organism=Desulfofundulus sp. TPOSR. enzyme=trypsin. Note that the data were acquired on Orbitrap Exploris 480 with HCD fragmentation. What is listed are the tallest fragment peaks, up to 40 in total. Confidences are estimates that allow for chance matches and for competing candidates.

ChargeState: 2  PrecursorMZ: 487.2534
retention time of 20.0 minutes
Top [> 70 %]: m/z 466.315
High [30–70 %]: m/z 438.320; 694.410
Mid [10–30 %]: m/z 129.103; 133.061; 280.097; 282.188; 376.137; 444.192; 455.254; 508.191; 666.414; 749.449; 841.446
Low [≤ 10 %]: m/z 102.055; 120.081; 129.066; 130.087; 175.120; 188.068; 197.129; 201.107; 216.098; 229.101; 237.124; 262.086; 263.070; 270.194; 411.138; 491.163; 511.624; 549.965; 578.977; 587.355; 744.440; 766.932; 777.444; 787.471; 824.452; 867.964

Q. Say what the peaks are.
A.
133.061 y1
197.129 internal PV
201.107 internal PM-CO
216.098 y2-CH4SO
229.101 internal PM
262.086 y2-H2O
263.070 y2-NH3
270.194 b2
280.097 y2
282.188 b5++
376.137 internal PMM(+15.99)
411.138 y3
438.320 a4
444.192 y4-CH4SO
455.254 precursor-CH4SO++
466.315 b4
491.163 y4-NH3
508.191 y4
666.414 a6
694.410 b6
777.444 b7-CH4SO
841.446 b7

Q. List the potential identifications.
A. RLPVPMM(+15.99)N
Confidence: firm